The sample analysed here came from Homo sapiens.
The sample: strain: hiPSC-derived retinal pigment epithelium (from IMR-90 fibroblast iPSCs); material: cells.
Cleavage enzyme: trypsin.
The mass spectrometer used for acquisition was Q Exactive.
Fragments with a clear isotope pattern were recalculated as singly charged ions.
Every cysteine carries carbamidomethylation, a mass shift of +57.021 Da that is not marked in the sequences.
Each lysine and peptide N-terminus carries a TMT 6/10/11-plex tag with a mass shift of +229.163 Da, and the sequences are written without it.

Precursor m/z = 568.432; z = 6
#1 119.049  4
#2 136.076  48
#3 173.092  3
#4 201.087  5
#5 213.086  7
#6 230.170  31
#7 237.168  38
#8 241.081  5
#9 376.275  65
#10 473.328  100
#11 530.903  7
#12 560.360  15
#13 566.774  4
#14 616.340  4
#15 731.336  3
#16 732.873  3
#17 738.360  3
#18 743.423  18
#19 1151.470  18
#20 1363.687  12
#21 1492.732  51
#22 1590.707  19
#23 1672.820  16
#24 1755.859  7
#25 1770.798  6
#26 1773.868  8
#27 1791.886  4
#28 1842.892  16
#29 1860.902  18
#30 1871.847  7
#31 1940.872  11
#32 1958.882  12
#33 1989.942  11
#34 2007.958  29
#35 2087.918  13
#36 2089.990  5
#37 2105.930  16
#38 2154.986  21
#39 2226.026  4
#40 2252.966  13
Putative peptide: IERDS[+79.9663]REHEEPTTSEM[+15.9949]AEETYSPK
ID confidence: 0.90
Could also be: none
Elemental formula: C133[13C]8H224N35[15N]2O56PS
Share of listed intensity explained: 79%
Bonds covered: 8 of 23
Organism: Homo sapiens
Precursor neutral mass: 3404.548 Da
Residues the ladder does not order: I1-D4, S5-E9, P11-E15, A17-Y21
Fragment matches:
136.076 → imm(Y)
173.092 → internal-AE-CO
201.087 → internal-AE
230.170 → intact tag
237.168 → y2++
376.275 → y1
473.328 → y2
530.903 → b10+++
560.360 → y3
731.336 → b9++
743.423 → b4
1363.687 → b9-H3PO4
1492.732 → b10-H3PO4
1590.707 → b10
1770.798 → b12-H2O
1791.886 → b13-H3PO4
1871.847 → b13-H2O
1958.882 → b14-H2O
2007.958 → b15-H3PO4
2087.918 → b15-H2O
2105.930 → b15
2154.986 → b16-H3PO4
2226.026 → b17-H3PO4
2252.966 → b16